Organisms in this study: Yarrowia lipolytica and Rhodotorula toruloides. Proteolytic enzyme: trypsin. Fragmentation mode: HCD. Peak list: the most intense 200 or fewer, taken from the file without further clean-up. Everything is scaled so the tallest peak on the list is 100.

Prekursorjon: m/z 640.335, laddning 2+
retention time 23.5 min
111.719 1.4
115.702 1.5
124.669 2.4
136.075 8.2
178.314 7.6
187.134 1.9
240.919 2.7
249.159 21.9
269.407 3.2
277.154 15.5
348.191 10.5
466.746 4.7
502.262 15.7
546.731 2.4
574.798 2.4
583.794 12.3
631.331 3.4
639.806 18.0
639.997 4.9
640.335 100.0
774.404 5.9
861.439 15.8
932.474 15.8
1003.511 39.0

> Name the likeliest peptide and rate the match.
LYAASNDEIRK [very high, 99%]

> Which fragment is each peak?
precursor++ (640.335); y9+ (1003.511); a2+ (249.159); y8+ (932.474); y7+ (861.439); y9++ (502.262); b2+ (277.154); y10++ (583.794); b3+ (348.191); imm(Y) (136.075); y6+ (774.404); y8++ (466.746); precursor-H2O++ (631.331); y10-H2O++ (574.798)